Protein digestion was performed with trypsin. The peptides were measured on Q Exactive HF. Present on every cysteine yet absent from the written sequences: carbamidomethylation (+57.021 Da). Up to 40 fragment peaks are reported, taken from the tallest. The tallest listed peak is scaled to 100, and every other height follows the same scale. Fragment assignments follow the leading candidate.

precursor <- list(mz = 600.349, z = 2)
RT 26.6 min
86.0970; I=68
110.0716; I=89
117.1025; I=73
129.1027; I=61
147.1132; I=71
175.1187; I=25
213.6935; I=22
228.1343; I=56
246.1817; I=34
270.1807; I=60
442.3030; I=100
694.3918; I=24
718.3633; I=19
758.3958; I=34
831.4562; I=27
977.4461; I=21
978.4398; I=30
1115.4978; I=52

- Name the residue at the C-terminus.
  It is lysine (K).

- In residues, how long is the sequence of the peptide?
  Peptide length = 11 residues.

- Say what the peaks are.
  y1: 147.1132
y2: 246.1817
y4: 442.3030
y6: 694.3918
y7: 831.4562
b3: 270.1807
b7: 758.3958
a2: 129.1027
imm. L/I: 86.0970
imm. H: 110.0716

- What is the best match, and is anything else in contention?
  GVIVHHDPVVK
Certainty: 99%

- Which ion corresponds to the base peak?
  The peak at m/z 442.3030 is y4: the last 4 residues (PVVK), charge 1+.